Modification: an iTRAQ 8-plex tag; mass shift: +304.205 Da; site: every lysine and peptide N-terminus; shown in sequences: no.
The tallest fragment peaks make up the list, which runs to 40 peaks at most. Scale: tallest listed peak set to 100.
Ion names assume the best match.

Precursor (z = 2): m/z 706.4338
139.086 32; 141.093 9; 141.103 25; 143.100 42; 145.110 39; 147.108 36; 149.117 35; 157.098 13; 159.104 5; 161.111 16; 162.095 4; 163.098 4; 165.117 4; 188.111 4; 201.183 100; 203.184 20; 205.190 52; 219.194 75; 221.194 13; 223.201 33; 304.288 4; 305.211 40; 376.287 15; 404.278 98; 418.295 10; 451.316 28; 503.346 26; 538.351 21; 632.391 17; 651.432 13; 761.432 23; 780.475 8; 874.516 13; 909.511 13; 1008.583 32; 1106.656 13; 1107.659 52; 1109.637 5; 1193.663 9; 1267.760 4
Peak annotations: intact tag 305.21 | a1 376.29 | b1 404.28 | y1 451.32 | b2 503.35 | y2 538.35 | b3 632.39 | y3 651.43 | b4 761.43 | y4 780.48 | b5 874.52 | y5 909.51 | y6 1008.58
ID: VVEEISK
Confidence: 0.99
Modified residues: only the fixed ones; Chemical formula: C49[13C]14H110N14[15N]2O19; Theoretical neutral mass: 1410.8544 Da; Share of listed intensity explained: 35%; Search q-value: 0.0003; From protein: Electron transfer flavoprotein subunit alpha (A0A3Q1EK33); Taxon: Acanthochromis polyacanthus; Measured neutral mass: 1410.853 Da; Residues the ladder does not order: none

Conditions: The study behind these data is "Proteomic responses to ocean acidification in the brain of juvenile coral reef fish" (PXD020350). The sample originates from Acanthochromis polyacanthus. Recorded for this sample: material: whole brain; time: juvenile, 5 weeks old; extract: protein, tryptic peptides, SCX fractionated; mixed channels: control and elevated CO2 (short-term, long-term, inter-generational) for sensitive and tolerant parental phenotypes. The digesting enzyme was trypsin. MS used: Q Exactive HF.